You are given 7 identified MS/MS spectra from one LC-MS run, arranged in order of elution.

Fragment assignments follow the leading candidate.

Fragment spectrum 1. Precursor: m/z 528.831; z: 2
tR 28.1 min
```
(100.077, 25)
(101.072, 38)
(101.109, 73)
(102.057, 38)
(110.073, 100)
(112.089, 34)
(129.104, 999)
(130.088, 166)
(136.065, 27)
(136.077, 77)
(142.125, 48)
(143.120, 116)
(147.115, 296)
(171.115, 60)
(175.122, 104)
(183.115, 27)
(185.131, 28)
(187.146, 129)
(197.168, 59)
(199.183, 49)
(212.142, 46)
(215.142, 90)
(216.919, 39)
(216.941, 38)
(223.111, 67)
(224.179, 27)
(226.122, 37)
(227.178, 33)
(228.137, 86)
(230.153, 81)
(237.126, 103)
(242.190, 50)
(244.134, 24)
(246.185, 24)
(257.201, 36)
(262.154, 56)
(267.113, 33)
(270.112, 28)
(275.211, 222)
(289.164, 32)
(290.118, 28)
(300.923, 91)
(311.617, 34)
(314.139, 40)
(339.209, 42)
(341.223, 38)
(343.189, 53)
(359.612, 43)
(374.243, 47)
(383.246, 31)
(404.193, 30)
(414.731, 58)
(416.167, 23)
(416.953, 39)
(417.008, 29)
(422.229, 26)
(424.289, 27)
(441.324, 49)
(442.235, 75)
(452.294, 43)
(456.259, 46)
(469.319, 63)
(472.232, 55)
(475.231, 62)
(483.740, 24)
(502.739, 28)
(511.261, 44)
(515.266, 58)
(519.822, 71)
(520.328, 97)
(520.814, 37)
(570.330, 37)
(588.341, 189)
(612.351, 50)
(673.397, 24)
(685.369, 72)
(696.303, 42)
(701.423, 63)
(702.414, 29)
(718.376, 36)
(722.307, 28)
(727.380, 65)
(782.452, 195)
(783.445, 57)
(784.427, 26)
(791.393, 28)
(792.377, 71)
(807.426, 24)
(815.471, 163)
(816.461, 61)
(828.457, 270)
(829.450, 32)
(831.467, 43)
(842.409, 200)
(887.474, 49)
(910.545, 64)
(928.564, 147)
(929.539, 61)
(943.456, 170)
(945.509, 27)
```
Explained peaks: 129.104 [y1-H2O], 147.115 [y1], 275.211 [y2], 782.452 [b7], 588.341 [y5], 130.088 [y1-NH3], 815.471 [y7], 928.564 [y8], 442.235 [int. PTDK], 101.109 [a1], 519.822 [parent-H2O++], 910.545 [b8], 469.319 [b4], 701.423 [y6], 242.190 [b2], 441.324 [a4], 452.294 [b4-NH3], 339.209 [b3-NH3], 314.139 [int. PTD], 341.223 [int. LNL], 570.330 [y5-H2O], 257.201 [y2-H2O], 224.179 [b2-H2O]
Leading candidate: KLNLPTDKK, 99%

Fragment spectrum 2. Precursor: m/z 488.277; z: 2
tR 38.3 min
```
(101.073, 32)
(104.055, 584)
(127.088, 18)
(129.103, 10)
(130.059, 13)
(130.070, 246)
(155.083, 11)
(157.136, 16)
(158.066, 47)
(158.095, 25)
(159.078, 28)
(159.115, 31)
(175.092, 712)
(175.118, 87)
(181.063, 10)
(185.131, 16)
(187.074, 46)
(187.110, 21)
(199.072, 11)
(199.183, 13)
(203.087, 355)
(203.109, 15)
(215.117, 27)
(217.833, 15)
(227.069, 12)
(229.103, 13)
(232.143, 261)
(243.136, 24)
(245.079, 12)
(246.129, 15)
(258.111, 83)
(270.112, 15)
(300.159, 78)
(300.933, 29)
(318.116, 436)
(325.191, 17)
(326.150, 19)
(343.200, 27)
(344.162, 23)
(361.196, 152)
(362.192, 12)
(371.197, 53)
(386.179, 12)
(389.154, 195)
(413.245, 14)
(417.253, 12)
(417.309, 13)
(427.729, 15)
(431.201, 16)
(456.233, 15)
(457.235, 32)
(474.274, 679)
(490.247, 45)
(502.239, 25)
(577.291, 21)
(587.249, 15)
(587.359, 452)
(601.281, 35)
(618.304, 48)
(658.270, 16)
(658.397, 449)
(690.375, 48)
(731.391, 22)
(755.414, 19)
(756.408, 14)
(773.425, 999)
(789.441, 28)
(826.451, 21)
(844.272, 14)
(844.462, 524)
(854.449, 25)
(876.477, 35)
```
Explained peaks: 690.375 [y6], 876.477 [y8], 159.115 [a2], 789.441 [y7], 577.291 [y5], 187.110 [b2], 129.103 [y1-H2O]
Leading candidate: VSVLEEATK, 90%
Probably mixed in: MADAIIEGR, charge 2, m/z 488.26; its peaks: 203.087 [b2], 232.143 [y2], 318.116 [b3], 389.154 [b4], 474.274 [y4], 502.239 [b5], 587.359 [y5], 658.397 [y6], 773.425 [y7], 844.462 [y8]

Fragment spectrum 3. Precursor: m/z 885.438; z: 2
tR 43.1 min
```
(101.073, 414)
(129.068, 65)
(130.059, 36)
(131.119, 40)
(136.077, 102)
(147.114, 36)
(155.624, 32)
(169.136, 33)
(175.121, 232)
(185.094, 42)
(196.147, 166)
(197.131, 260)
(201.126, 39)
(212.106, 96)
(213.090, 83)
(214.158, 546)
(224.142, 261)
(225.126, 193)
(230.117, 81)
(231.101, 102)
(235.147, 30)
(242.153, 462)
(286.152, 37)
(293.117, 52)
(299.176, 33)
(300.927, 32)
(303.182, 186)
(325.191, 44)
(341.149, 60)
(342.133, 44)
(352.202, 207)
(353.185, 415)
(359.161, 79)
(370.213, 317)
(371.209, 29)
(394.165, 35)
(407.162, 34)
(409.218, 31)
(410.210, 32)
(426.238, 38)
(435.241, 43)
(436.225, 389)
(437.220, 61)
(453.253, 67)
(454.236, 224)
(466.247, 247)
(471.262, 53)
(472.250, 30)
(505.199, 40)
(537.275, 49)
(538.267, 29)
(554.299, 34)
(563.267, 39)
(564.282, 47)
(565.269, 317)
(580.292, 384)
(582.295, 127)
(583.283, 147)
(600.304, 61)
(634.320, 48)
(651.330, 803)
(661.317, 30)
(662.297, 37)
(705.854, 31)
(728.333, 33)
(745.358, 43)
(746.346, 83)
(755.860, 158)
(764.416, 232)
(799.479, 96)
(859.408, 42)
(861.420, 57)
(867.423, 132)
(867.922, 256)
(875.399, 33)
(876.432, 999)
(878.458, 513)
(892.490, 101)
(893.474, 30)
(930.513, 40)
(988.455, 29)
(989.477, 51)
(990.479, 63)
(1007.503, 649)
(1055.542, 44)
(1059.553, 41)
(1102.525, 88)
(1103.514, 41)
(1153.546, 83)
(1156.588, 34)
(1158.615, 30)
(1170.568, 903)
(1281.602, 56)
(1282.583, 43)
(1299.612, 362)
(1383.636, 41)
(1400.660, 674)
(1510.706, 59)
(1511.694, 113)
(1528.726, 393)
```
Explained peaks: 876.432 [parent-H2O++], 1170.568 [y9], 651.330 [y5], 1400.660 [y11], 1007.503 [y8], 214.158 [a2], 878.458 [y7], 242.153 [b2], 353.185 [b3-NH3], 101.073 [a1], 1528.726 [y12], 580.292 [y4], 1299.612 [y10], 370.213 [b3], 224.142 [b2-H2O], 466.247 [y3], 175.121 [y1], 764.416 [y6], 454.236 [b4-NH3], 352.202 [b3-H2O], 225.126 [b2-NH3], 303.182 [y2], 755.860 [y12-H2O++], 583.283 [b5-NH3], 582.295 [b5-H2O], 1511.694 [y12-NH3], 231.101 [int. TE], 136.077 [Imm-Y], 212.106 [int. QT-H2O], 1102.525 [b9-NH3], 746.346 [b6-NH3], 1153.546 [y9-NH3], 213.090 [int. TE-H2O], 230.117 [int. QT], 359.161 [int. QTE], 453.253 [b4-H2O], 990.479 [y8-NH3], 600.304 [b5], 341.149 [int. QTE-H2O], 1510.706 [y12-H2O], 1281.602 [y10-H2O], 471.262 [b4], 293.117 [int. EY], 745.358 [b6-H2O], 1282.583 [y10-NH3], 1383.636 [y11-NH3], 563.267 [y4-NH3], 286.152 [y2-NH3], 394.165 [int. TEY], 407.162 [int. YEN], 299.176 [int. NIA], 988.455 [b8-H2O]
Leading candidate: QLQTEYENIANYQR, 99%

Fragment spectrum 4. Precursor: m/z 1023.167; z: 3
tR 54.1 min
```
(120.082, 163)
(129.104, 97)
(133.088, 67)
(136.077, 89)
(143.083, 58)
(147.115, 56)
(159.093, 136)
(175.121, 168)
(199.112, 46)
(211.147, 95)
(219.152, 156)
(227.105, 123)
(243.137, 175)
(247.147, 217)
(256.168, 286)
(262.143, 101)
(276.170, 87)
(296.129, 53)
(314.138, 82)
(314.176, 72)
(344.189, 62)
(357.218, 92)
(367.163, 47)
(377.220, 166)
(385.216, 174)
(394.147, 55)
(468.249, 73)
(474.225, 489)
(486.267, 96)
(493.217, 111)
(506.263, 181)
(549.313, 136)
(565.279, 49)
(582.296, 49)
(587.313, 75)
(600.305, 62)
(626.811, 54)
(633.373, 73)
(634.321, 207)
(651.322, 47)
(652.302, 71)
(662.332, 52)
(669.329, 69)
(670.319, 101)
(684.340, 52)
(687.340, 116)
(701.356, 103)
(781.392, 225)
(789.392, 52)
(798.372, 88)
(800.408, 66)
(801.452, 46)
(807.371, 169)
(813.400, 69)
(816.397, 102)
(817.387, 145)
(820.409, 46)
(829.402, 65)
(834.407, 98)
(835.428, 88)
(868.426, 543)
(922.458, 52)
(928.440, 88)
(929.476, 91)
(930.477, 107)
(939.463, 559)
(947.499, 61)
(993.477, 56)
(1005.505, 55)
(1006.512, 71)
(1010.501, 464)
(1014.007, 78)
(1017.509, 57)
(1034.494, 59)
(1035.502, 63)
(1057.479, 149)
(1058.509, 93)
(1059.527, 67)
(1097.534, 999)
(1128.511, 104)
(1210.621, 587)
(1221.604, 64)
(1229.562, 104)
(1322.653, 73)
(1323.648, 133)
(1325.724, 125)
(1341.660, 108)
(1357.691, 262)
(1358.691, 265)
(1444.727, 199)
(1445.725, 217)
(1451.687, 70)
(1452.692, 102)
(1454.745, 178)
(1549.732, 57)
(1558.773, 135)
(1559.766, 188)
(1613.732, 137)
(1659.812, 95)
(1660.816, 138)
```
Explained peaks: 1454.745 [b13], 807.371 [y14++], 175.121 [y1], 120.082 [Imm-F], 1057.479 [y8], 1613.732 [y14], 159.093 [Imm-W], 1323.648 [b12-H2O], 1341.660 [b12], 1128.511 [y9], 1229.562 [y10], 486.267 [y4-NH3], 211.147 [b2-NH3], 136.077 [Imm-Y], 928.440 [y7], 798.372 [y14-H2O++], 1006.512 [b9], 813.400 [y6], 1549.732 [y14-CH4SO], 993.477 [y8-CH4SO], 626.811 [b11-H2O++], 662.332 [b12-H2O++]
Leading candidate: KVFSAWESAYTALPESATAEDYM[Oxidation]NTIR, 90%
Probably mixed in: AALETNSFLSAASFQETTR, charge 2, m/z 1022.52; its peaks: 143.083 [b2], 256.168 [b3], 276.170 [y2], 377.220 [y3], 385.216 [b4], 506.263 [y4], 600.305 [b6], 634.321 [y5], 687.340 [b7], 781.392 [y6], 834.407 [b8], 868.426 [y7], 939.463 [y8], 947.499 [b9], 1010.501 [y9], 1097.534 [y10], 1210.621 [y11], 1357.691 [y12], 1444.727 [y13], 1558.773 [y14], 1659.812 [y15]

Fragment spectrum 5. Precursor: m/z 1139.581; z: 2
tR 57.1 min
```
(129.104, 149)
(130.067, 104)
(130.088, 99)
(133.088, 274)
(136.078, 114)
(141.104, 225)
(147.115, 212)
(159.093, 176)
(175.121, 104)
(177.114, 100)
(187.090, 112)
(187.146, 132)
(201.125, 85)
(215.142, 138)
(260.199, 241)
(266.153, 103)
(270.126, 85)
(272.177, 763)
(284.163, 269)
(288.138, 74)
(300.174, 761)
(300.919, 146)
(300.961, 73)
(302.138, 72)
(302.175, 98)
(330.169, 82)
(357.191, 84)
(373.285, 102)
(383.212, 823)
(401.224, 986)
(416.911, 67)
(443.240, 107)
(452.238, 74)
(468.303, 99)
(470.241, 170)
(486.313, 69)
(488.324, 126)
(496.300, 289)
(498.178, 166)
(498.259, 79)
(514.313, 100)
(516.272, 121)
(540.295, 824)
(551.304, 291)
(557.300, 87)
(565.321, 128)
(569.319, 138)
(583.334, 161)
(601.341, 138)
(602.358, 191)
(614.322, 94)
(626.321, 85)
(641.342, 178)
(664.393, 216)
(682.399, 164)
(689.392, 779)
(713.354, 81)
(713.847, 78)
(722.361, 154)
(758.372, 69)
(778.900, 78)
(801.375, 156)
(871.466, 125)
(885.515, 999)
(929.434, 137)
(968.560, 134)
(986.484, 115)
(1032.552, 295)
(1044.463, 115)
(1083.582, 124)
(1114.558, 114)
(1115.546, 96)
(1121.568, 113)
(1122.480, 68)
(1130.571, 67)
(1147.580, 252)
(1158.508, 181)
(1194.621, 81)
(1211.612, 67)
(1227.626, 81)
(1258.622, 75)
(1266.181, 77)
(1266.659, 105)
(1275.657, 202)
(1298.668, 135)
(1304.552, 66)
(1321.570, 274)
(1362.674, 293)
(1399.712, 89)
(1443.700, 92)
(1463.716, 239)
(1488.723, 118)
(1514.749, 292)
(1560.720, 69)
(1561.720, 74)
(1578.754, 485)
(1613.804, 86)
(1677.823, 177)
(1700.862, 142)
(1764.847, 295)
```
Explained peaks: 885.515 [y8], 401.224 [b3], 383.212 [b3-H2O], 689.392 [y6], 272.177 [a2], 300.174 [b2], 1578.754 [y14], 1032.552 [y9], 1764.847 [y16], 1362.674 [y12], 1514.749 [y14-CH4SO], 496.300 [b4-H2O], 284.163 [int. PVS], 1147.580 [y10], 260.199 [y2], 1463.716 [y13], 147.115 [y1], 602.358 [y5], 1677.823 [y15], 159.093 [Imm-W], 682.399 [b6-H2O], 583.334 [b5-H2O], 129.104 [y1-H2O], 1700.862 [y16-CH4SO], 601.341 [b5], 215.142 [int. TI], 1298.668 [y12-CH4SO], 187.146 [int. TI-CO], 1083.582 [y10-CH4SO], 1114.558 [b10-NH3], 266.153 [int. PVS-H2O], 373.285 [y3], 514.313 [b4], 130.088 [y1-NH3], 302.175 [int. TIS], 201.125 [int. IS], 626.321 [int. PVSNDI], 270.126 [int. WT-H2O], 1258.622 [y11-NH3], 288.138 [int. WT], 1561.720 [y14-NH3], 302.138 [int. SVD], 486.313 [a4], 1130.571 [parent-H2O++]
Leading candidate: LWTISVDTSQDM[Oxidation]PVSNDILK, 99%

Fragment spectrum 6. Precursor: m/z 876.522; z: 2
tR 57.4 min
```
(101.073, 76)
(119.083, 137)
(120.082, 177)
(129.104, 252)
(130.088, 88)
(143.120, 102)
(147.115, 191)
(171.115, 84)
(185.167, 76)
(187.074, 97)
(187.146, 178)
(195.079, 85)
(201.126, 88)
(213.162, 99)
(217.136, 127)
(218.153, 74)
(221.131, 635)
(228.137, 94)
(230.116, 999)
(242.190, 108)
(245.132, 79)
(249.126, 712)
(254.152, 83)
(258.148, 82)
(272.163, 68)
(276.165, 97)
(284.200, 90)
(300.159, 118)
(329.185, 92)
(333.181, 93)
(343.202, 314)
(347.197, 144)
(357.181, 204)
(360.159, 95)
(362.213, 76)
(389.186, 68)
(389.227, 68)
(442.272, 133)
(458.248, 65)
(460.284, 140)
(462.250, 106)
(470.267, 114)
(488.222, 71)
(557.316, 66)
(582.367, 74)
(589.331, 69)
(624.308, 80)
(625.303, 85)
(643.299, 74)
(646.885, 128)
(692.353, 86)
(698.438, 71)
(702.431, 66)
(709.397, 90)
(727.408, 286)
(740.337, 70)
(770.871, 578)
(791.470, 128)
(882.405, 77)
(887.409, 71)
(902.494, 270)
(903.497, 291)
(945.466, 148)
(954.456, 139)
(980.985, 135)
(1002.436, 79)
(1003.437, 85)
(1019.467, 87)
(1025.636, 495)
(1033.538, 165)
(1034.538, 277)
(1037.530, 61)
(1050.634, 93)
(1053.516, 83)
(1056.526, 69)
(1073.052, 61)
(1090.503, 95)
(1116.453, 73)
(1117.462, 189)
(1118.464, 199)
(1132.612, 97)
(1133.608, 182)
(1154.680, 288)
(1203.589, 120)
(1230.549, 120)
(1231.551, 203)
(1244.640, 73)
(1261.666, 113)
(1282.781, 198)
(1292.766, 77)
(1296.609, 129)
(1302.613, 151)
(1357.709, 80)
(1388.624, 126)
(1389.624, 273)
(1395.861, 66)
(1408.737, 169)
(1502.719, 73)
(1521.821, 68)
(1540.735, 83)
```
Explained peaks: 1025.636 [y9], 1154.680 [y10], 727.408 [b7], 129.104 [y1-H2O], 357.181 [b4], 1282.781 [y11], 147.115 [y1], 347.197 [y3], 460.284 [y4], 442.272 [y4-H2O], 646.885 [b12++], 791.470 [y14++], 300.159 [int. IGE], 470.267 [b5], 143.120 [a2], 228.137 [b3], 1050.634 [b10], 329.185 [y3-H2O], 709.397 [b7-H2O], 130.088 [y1-NH3], 171.115 [b2], 258.148 [y2-H2O], 1292.766 [b12], 582.367 [b11++], 698.438 [y12++], 589.331 [y5], 1395.861 [y12]
Leading candidate: GIGELKEPIILELAEK, 99%
Probably mixed in: IVAAMALAGSENSLVLAHAAYDETGR, charge 3, m/z 877.46; its peaks: 213.162 [b2], 284.200 [b3], 557.316 [b6], 882.405 [y8], 1019.467 [y9], 1090.503 [y10], 1203.589 [y11]

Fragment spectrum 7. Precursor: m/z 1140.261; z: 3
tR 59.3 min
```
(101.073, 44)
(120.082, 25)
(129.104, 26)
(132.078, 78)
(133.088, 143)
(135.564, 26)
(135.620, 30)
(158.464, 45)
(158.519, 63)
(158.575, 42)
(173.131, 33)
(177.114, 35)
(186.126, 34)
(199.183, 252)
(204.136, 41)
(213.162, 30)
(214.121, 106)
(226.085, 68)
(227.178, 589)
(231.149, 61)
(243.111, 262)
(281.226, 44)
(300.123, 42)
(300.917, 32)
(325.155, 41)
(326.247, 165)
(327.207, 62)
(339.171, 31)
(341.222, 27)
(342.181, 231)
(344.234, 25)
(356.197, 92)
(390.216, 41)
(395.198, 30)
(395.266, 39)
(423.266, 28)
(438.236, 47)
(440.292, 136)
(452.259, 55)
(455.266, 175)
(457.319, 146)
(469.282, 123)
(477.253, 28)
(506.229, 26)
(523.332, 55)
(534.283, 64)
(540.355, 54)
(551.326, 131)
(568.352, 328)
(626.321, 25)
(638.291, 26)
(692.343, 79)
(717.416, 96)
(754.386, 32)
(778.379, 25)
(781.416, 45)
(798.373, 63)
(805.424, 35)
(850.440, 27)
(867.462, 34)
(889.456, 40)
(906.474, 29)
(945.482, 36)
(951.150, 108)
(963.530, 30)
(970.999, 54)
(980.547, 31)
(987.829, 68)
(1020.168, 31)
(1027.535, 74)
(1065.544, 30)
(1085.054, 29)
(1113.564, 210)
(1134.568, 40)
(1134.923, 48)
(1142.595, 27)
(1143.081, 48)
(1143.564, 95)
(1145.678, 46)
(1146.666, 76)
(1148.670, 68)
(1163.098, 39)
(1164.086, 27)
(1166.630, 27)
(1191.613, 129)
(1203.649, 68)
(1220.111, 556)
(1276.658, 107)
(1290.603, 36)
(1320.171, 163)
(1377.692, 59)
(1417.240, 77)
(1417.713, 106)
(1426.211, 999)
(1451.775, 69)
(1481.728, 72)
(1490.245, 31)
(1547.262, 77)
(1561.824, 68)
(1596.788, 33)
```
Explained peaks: 1426.211 [y28++], 227.178 [b2], 1220.111 [y24++], 568.352 [b5], 243.111 [int. NQ], 199.183 [a2], 342.181 [int. VNQ], 1113.564 [y21++], 455.266 [int. LVNQ], 326.247 [b3], 1320.171 [y26++], 440.292 [b4], 551.326 [b5-NH3], 1191.613 [y23++], 1276.658 [y25++], 214.121 [int. VN], 1417.713 [y28-NH3++], 692.343 [y7], 1547.262 [y30++], 1027.535 [y19++], 1481.728 [y29-NH3++], 1203.649 [y12], 1561.824 [y15], 534.283 [y5], 327.207 [int. LVN], 1377.692 [y27++], 970.999 [y18++], 540.355 [a5], 781.416 [y15++], 101.073 [Imm-Q], 300.123 [int. PDS], 204.136 [y2], 390.216 [y3], 889.456 [y17++], 1134.568 [parent-NH3+++], 1163.098 [y22++], 805.424 [y8], 186.126 [y2-H2O], 867.462 [b8], 1596.788 [y31++], 1490.245 [y29++], 980.547 [b9], 213.162 [int. LV], 963.530 [b9-NH3], 906.474 [y9], 1085.054 [y20++], 477.253 [y4], 423.266 [b4-NH3], 850.440 [b8-NH3], 129.104 [y1-H2O]
Leading candidate: ILVNQPDSIGGVGDIYTDAMRPSLTLGTGSWGK, 99%

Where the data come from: Sample details: material: bacterial cells; medium: meat simulation medium; time: exponential growth phase. The peptides result from digestion with trypsin. MS/MS on Q Exactive HF-X, fragmentation by HCD.